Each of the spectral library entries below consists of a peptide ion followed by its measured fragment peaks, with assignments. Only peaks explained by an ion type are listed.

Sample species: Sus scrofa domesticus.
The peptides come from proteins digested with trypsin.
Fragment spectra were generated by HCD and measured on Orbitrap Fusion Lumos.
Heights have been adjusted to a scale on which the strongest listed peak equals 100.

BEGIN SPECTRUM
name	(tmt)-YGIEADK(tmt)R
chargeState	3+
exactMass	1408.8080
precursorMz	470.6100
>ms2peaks
136.076 : 11 imm. Y
158.092 : 6 y1-17
175.119 : 24 y1
230.170 : 78 tag ion
266.692 : 100 y2^2
359.724 : 5 y4^2
365.238 : 10 a1
393.233 : 17 b1
422.259 : 3 a2
450.254 : 35 b2
509.298 : 5 y7^2
515.350 : 6 y2-17
532.376 : 7 y2
535.343 : 14 a3
563.337 : 20 b3
630.376 : 4 y3-17
664.384 : 5 a4
692.380 : 17 b4
701.412 : 5 y4-17
763.416 : 4 b5
830.454 : 3 y5-17
847.480 : 3 y5
878.442 : 18 b6
1017.586 : 3 y7
END SPECTRUM
Conf.: 0.99

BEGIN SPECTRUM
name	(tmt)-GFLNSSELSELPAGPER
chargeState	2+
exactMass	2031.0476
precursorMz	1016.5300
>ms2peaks
120.081 : 10 imm. F
155.081 : 11 GP internal
158.092 : 10 y1-17
169.097 : 7 PA internal
175.119 : 46 y1
199.107 : 7 PE-28 internal
217.081 : 9 SE internal
226.118 : 22 PAG internal
227.102 : 22 PE internal
230.170 : 100 tag ion
259.196 : 17 a1
284.123 : 10 GPE internal
287.191 : 55 b1
312.155 : 8 SEL-18 internal
330.165 : 8 SEL internal
384.187 : 25 y3-17
401.213 : 12 y3
406.264 : 61 a2
434.259 : 66 b2
441.208 : 31 y4-17
452.213 : 7 PAGPE internal
458.235 : 19 y4
469.239 : 8 y9-18^2
512.245 : 7 y5-17
519.348 : 19 a3
547.343 : 32 b3
609.297 : 28 y6-17
626.324 : 38 y6
633.392 : 7 a4
661.385 : 44 b4
720.422 : 11 a5
722.380 : 8 y7-17
739.407 : 39 y7
748.417 : 15 b5
807.454 : 7 a6
817.437 : 8 b6-18
835.448 : 16 b6
868.450 : 6 y8
936.495 : 18 a7
946.480 : 9 b7-18
955.480 : 12 y9
964.490 : 46 b7
1068.563 : 15 y10
1077.573 : 16 b8
1146.593 : 7 b9-18
1164.604 : 13 b9
1265.652 : 7 a10
1275.637 : 7 b10-18
1284.639 : 7 y12
1293.645 : 19 b10
1371.670 : 9 y13
1485.708 : 11 y14
END SPECTRUM
Conf.: 0.99